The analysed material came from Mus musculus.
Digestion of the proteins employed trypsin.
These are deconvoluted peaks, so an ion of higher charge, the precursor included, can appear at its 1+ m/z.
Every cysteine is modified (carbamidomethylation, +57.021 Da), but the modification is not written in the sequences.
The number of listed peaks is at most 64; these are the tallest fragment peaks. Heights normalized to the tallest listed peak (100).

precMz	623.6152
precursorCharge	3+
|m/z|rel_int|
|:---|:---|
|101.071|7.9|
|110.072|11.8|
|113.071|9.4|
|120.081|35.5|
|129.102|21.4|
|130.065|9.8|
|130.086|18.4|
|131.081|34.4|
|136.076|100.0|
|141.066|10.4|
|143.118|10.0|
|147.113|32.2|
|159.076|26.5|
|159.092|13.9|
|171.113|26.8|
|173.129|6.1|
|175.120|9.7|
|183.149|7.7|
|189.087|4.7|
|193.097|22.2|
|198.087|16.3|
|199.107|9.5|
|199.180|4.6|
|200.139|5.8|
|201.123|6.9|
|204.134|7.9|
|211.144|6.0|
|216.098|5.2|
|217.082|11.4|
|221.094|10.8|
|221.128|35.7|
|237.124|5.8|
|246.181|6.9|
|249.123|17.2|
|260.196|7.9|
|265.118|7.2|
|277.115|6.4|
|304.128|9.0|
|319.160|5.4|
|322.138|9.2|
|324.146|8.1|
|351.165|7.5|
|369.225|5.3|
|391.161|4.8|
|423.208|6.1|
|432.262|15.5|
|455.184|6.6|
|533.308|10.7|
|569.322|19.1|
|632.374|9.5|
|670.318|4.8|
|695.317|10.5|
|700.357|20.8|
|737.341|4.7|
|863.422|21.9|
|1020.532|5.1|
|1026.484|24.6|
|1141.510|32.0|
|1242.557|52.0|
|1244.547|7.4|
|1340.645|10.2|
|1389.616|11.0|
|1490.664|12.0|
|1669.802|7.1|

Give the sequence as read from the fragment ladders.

The precursor at m/z 623.6152 with charge 3+ has a neutral mass of 1867.824 Da.

y series from the C-terminal end, starting value H2O + H+ (19.018):
y1 147.113: +128.095 = K
y2 246.181: +99.068 = V
y3 432.262: +186.081 = W
y4 569.322: +137.060 = H
y5 700.357: +131.035 = M
y6 863.422: +163.065 = Y
y7 1026.484: +163.062 = Y
y8 1141.510: +115.026 = D
y9 1242.557: +101.047 = T
y10 1389.616: +147.059 = F
y11 1490.664: +101.048 = T
Final y -> MH+: 378.17 = an open gap

b-ion ladder, read starting at the N-terminus, from a single proton (1.007):
b2 159.076: +158.069 = a mass that would fit A + S, or G + T
b3 216.098: +57.022 = G

Given the precursor mass, the b ion at 216.098 and the y ion at 1490.664 break bonds that are 163.08 apart: Y

Combined: <gap 158.069>GYTFTDYYMHWVK. These steps give only the mass of each gap.

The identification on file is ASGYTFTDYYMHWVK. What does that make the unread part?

158.069: AS, 158.069 by calculation
Peptide mass: 1867.824 Da (calculated).

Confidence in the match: high
What each peak is: [(110.072, "H immonium"), (120.081, "F immonium"), (129.102, "y(1)-H2O"), (130.086, "y(1)-NH3"), (131.081, "a(2)"), (136.076, "Y immonium"), (141.066, "b(2)-H2O"), (147.113, "y(1)"), (159.076, "b(2)"), (159.092, "W immonium"), (189.087, "int TD-CO"), (193.097, "int GY-CO"), (198.087, "b(3)-H2O"), (216.098, "b(3)"), (217.082, "int TD"), (221.094, "int GY"), (221.128, "int TF-CO"), (237.124, "int YT-CO"), (246.181, "y(2)"), (249.123, "int TF"), (265.118, "int YT"), (304.128, "int GYT-H2O"), (322.138, "int GYT"), (324.146, "int HW"), (432.262, "y(3)"), (455.184, "int MHW"), (569.322, "y(4)"), (695.317, "y(10)^2"), (700.357, "y(5)"), (863.422, "y(6)"), (1026.484, "y(7)"), (1141.510, "y(8)"), (1242.557, "y(9)"), (1389.616, "y(10)"), (1490.664, "y(11)")]